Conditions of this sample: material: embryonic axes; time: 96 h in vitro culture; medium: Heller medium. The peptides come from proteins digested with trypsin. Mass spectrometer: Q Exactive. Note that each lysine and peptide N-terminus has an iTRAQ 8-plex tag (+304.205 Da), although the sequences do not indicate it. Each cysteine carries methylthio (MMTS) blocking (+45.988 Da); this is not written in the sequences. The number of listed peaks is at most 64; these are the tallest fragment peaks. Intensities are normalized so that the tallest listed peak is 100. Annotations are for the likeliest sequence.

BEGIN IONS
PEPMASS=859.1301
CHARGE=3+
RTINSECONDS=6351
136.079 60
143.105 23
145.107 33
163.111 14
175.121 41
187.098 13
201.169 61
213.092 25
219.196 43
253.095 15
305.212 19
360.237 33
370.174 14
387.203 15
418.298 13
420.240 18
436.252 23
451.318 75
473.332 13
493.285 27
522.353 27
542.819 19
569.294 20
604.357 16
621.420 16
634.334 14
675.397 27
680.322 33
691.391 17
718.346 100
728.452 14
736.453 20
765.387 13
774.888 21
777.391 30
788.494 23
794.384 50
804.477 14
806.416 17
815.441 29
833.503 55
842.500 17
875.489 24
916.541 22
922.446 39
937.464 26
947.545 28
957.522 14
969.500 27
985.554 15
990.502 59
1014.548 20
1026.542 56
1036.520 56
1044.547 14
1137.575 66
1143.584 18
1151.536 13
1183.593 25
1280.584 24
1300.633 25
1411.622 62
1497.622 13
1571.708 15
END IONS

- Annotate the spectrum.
  451.318 = y1+, 522.353 = y2+, 621.420 = y3+, 736.453 = y4+, 833.503 = y5+, 947.545 = y6+, 418.298 = b1+, 777.391 = b4+, 990.502 = b6+, 1137.575 = b7+, 1300.633 = b8+, 305.212 = whole tag

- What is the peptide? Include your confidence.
  LEDDVNFYQTVNPDVAK, 0.90
Likely interfering peptide: MEDLEPFYPDR (2+), giving 680.322 = b3+, 794.384 = y6+, 922.446 = b5+, 1151.536 = y9+, 1280.584 = y10+